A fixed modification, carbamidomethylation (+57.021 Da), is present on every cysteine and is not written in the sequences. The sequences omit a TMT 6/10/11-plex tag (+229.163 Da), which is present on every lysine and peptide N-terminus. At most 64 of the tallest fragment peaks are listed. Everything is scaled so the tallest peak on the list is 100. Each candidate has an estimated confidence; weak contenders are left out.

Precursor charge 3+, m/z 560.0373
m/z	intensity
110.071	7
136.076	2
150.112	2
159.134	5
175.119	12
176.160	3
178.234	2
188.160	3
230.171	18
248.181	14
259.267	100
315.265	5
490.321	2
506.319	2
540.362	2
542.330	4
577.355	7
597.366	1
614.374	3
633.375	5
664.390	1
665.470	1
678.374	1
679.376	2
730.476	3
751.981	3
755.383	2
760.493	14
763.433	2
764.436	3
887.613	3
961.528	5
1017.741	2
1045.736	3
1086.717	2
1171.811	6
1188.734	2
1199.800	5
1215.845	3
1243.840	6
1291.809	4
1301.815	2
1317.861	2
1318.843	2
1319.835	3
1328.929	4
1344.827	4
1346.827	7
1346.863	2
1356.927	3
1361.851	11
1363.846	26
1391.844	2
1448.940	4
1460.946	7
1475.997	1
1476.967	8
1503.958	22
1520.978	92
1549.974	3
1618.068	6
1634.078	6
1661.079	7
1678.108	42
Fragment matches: y1 175.119, whole tag 230.171, y5 633.375, a3 1017.741, b3 1045.736, a5 1215.845, b5 1243.840, a6 1328.929, b6 1356.927, prec 1678.108
Leading candidate: TKKPTIFR
Estimated probability: 0.90
Mods: only the fixed ones | Molecular formula: C70[13C]12H139N16[15N]3O17 | Calculated mass: 1677.0910 Da | Explained intensity: 18% | Bonds covered: 4 of 7 | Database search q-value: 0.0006 | Measured neutral mass: 1677.090 Da | Order taken from the database: T1-K3, P4-T5
Likely also present: M(ox)TVTHVWSGGK [z=3] - y3 490.321, y4 577.355, b4 678.374, y5 763.433

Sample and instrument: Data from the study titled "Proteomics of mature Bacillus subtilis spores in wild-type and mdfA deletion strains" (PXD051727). The sample material stems from Bacillus subtilis PY79. Digestion protease: trypsin. Source instrument: Orbitrap Fusion.